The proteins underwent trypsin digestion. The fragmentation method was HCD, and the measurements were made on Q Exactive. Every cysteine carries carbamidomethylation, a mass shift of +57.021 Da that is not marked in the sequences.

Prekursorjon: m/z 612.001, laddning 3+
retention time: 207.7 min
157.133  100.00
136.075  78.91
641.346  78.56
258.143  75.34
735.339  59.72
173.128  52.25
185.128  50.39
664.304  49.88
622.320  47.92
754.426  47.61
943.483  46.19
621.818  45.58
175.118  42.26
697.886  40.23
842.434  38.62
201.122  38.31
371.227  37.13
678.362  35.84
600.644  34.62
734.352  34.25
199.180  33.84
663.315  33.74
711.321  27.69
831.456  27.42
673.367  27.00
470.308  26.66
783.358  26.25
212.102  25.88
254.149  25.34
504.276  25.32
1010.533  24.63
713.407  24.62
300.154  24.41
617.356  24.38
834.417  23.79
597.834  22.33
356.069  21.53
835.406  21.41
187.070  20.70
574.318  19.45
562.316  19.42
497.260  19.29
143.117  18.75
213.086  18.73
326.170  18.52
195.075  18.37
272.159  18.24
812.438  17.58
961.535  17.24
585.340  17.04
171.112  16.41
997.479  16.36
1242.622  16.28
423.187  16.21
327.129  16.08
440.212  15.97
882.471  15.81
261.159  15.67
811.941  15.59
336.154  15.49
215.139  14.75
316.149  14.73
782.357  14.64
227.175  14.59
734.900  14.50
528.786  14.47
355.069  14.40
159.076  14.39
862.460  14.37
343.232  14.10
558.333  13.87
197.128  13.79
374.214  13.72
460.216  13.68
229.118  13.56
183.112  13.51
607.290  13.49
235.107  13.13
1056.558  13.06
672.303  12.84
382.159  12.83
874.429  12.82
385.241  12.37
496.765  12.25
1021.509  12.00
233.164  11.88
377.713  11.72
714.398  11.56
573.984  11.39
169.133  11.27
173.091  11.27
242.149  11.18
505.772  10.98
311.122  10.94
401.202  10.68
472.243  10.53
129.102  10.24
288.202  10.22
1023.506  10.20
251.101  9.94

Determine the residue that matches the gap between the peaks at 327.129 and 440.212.
Between the peaks lies a gap of 113.083, matching leucine or isoleucine (L/I), for which the residue mass is 113.084.

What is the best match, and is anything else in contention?
NPDLLSAIQQHISIER [very high]

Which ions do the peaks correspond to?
{"y1": 175.118, "b2-17": 195.075, "b2": 212.102, "LSA-18 internal": 254.149, "LSA internal": 272.159, "PDL internal": 326.170, "b3": 327.129, "y6^2": 377.713, "LLSA internal": 385.241, "b4-17": 423.187, "b4": 440.212, "y8-18^2": 496.765, "y8-17^2": 497.260, "y4": 504.276, "y8^2": 505.772, "y9^2": 562.316, "y15^3": 573.984, "y15^3+i": 574.318, "y10^2": 597.834, "y5": 617.356, "b6-18": 622.320, "y11^2": 641.346, "y12^2": 697.886, "y6": 754.426, "y14^2": 811.941, "y14^2+i": 812.438, "y7": 882.471, "y8": 1010.533}